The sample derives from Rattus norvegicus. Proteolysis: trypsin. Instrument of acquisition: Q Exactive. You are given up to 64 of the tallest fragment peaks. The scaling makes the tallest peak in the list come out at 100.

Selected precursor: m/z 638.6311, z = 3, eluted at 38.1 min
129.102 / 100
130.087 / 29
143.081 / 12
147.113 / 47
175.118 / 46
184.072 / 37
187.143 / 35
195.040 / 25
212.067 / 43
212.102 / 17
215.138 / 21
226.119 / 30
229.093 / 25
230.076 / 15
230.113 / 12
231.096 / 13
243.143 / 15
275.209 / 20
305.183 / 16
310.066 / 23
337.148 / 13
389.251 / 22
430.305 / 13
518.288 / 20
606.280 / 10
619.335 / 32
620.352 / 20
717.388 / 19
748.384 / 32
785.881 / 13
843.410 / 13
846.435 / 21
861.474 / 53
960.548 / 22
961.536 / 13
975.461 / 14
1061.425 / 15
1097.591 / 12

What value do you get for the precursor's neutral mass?
1912.871 Da, found by subtracting 1.00728 from the m/z and multiplying the difference by 3.

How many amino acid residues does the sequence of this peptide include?
It has 16 residues.

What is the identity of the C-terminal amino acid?
The residue is lysine (K).

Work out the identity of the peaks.
147.113 -> y1 +K | 275.209 -> y2 +K | 389.251 -> y3 +N | 518.288 -> y4 +E | 619.335 -> y5 +T | 748.384 -> y6 +E | 861.474 -> y7 +L | 960.548 -> y8 +V | 1097.591 -> y9 +H | 785.881 -> y13^2 | 843.410 -> y14^2 +D | 229.093 -> b2 +NN | 129.102 -> y1-H2O | 130.087 -> y1-NH3 | 212.067 -> b2-NH3 | 230.076 -> internal-ND | 231.096 -> internal-TE

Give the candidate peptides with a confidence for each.
NNDNTEEHVLETENKK (near certain, 99%)